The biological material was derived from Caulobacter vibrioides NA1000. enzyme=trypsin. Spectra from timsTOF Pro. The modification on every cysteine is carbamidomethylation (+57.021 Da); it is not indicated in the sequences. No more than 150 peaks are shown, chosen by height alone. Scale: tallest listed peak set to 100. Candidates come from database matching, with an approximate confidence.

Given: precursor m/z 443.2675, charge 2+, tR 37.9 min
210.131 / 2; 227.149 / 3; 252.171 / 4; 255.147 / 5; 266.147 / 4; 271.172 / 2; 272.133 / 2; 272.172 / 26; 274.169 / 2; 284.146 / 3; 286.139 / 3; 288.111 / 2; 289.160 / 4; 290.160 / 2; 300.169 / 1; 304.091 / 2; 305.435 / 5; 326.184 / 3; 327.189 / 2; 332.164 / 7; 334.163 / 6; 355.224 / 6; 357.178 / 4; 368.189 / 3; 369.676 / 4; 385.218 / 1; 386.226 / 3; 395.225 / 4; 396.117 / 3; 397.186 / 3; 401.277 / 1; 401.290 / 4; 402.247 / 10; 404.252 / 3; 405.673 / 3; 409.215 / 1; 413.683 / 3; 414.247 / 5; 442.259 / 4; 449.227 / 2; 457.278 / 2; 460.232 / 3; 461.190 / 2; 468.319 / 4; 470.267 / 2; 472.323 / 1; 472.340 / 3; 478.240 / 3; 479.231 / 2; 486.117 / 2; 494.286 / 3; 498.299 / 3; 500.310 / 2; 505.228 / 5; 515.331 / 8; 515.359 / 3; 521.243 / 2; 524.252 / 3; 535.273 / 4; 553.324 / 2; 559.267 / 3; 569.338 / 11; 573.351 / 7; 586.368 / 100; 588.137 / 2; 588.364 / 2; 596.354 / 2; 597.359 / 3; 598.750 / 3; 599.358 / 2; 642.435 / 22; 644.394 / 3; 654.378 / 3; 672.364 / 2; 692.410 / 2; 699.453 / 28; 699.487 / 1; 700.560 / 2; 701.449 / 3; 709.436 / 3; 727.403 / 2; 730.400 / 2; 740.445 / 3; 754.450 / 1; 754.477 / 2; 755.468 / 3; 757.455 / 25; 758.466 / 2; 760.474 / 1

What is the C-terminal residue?
It is arginine (R).

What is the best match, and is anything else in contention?
WIALLNR
Estimated confidence: 0.99

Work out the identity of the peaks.
mz,ion
586.368,y5
699.453,y6
569.338,y5-NH3
402.247,y3
515.331,y4
289.160,y2
498.299,y4-NH3
272.133,y2-NH3
385.218,y3-NH3
300.169,b2

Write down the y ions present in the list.
y2, y3, y4, y5 and y6.